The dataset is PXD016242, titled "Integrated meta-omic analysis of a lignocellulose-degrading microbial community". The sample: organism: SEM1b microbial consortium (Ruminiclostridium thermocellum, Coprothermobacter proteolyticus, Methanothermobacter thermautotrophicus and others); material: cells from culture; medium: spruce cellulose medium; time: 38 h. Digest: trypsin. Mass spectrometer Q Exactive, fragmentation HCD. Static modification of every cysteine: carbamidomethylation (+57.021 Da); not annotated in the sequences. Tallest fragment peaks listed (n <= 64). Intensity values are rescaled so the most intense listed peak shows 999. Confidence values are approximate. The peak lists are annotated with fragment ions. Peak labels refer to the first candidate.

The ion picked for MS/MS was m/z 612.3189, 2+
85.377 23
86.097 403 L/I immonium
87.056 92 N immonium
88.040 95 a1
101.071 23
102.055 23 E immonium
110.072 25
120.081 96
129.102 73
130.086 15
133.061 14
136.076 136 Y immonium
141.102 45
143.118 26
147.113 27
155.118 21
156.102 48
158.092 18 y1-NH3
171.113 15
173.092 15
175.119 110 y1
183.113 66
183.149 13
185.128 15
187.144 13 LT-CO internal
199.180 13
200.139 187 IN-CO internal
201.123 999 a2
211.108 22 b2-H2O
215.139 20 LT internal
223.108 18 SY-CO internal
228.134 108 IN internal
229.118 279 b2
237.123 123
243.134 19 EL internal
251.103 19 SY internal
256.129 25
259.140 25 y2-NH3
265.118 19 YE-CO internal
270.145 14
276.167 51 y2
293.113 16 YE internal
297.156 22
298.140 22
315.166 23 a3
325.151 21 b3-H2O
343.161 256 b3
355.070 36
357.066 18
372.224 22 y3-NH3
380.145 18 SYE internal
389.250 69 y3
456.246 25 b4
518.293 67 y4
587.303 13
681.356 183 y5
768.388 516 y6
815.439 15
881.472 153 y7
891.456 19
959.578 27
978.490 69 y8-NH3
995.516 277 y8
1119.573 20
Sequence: DINLSYELTR, 0.99
Mods: none; Cleavages seen: 8 of 9; Protein's organism: Thermoclostridium stercorarium; Neutral mass: 1222.623 Da; Order taken from the database: D1-I2